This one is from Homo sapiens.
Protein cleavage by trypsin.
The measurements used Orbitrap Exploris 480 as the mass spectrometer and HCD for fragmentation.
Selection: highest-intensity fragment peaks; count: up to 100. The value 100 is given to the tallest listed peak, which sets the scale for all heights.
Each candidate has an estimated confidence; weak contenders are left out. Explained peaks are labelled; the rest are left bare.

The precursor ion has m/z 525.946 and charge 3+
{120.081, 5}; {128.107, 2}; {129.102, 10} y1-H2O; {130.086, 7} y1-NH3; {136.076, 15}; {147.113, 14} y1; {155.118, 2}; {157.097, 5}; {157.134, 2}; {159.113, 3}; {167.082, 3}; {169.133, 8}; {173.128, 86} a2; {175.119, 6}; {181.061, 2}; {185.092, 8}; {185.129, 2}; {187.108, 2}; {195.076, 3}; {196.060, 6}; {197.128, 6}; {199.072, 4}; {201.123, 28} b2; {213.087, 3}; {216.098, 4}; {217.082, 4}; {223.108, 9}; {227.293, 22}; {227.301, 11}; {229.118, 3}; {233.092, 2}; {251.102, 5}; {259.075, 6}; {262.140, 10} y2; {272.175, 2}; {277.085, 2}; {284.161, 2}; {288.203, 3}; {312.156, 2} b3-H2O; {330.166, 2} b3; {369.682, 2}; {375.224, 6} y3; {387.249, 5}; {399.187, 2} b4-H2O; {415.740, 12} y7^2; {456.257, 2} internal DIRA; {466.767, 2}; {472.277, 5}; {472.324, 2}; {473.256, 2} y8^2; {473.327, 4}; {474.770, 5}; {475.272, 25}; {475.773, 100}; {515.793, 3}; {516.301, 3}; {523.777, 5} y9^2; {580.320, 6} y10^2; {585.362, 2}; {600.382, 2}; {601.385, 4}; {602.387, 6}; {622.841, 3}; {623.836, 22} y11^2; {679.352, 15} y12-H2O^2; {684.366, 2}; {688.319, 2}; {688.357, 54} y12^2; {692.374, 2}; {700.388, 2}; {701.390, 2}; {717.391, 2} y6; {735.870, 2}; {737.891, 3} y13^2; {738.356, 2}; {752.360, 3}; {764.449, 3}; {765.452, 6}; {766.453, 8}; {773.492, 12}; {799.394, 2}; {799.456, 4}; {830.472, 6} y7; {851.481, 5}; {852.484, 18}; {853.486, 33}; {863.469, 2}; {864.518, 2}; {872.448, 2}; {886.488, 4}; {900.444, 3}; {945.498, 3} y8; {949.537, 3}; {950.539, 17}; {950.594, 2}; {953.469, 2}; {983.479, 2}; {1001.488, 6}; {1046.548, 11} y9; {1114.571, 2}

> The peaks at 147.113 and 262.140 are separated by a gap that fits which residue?
The peaks are 115.027 apart, matching aspartate (D) with residue mass 115.027.

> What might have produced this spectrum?
#1 TVESITDIRADIDK (99%)